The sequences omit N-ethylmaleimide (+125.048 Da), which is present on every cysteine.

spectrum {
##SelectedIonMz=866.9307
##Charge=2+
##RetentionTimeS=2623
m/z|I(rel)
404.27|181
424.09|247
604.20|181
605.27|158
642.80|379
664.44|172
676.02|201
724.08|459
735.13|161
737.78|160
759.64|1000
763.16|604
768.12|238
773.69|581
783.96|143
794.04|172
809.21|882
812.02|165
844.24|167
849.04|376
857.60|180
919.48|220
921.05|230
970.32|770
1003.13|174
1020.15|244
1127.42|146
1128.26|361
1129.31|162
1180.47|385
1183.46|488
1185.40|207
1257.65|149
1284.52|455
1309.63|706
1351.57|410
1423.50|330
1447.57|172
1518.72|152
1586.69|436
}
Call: DVAYTYTRPLENYK (firm)
Mods: none | Calculated monoisotopic mass: 1731.8468 Da | Intensity explained: 64% | Cleavages seen: 12 of 13 | Measured neutral mass: 1731.847 Da | Residues whose order the peaks leave open: P9-L10
Peaks accounted for:
- 759.64: y12(2+)
- 809.21: y13(2+)
- 970.32: b8
- 1309.63: b11
- 763.16: y6
- 1183.46: y9
- 724.08: y11(2+)
- 1284.52: y10
- 1586.69: b13
- 1180.47: b10
- 642.80: y10(2+)
- 1423.50: b12
- 424.09: y3
- 1020.15: y8
- 919.48: y7
- 857.60: precursor-H2O(2+)
- 1447.57: y11
- 794.04: b13(2+)
- 1518.72: y12

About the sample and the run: For digestion, trypsin was used. Setup: Orbitrap Fusion Lumos, CID. Fragment tolerance: 0.5 m/z.